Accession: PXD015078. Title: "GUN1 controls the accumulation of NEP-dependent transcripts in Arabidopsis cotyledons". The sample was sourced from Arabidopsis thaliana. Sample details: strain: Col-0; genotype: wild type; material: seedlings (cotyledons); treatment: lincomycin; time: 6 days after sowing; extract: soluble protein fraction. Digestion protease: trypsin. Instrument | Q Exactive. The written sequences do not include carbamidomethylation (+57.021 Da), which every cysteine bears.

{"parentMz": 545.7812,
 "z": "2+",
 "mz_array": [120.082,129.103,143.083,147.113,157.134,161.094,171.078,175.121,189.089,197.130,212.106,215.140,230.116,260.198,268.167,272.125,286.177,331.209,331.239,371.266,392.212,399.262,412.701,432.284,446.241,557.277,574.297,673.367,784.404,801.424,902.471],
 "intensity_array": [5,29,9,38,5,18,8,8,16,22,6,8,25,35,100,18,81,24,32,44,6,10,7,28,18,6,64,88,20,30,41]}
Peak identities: 175.121 is y1 +R, 331.209 is y3 +GV, 446.241 is y4 +D, 574.297 is y5 +Q, 673.367 is y6 +V, 801.424 is y7 +Q, 902.471 is y8 +T, 189.089 is b2 +ST, 557.277 is y5-17, 784.404 is y7-17, 392.212 is y7-18^2, 171.078 is b2-18, 272.125 is b3-18, 161.094 is a2, 212.106 is int(TQ-18), 230.116 is int(TQ)
Ranking:
1. STTQVQDGVR (prob. 0.99)
PTMs: none
Theoretical neutral mass: 1089.5415 Da
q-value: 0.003
Neutral mass: 1089.548 Da
Cleavage: one end was not made by the enzyme
Residues the ladder does not order: S1-T2, G8-V9